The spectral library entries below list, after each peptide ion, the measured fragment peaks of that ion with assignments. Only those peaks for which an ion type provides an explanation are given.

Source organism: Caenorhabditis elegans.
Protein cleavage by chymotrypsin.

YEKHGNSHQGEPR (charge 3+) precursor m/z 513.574
136.076	74% [Imm-Y];
175.120	22% [y1];
255.146	23% [y2-17];
265.119	42% [a2];
272.172	100% [y2];
458.236	26% [y4];
491.233	25% [y9^2];
559.759	62% [y10^2];
586.298	44% [y5];
981.449	31% [y9]
ID confidence: 0.99

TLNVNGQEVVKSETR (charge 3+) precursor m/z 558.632
175.119	5% [y1];
187.144	100% [a2];
200.139	5% [internal-LN-28];
214.119	16% [internal-NV];
228.135	10% [internal-LN];
276.167	19% [y2];
300.131	6% [internal-NGQ];
329.182	12% [b3];
357.177	5% [internal-QEV];
428.252	8% [b4];
492.242	21% [y4];
529.781	4% [y9-17^2];
620.337	24% [y5];
664.846	5% [y12-17^2];
719.406	31% [y6];
818.475	21% [y7];
929.501	4% [y8-18];
947.518	28% [y8];
1075.574	4% [y9];
1132.597	30% [y10];
1229.616	13% [y11-17];
1246.641	49% [y11];
1345.708	12% [y12];
1442.728	8% [y13-17];
1459.753	13% [y13]
ID confidence: 0.99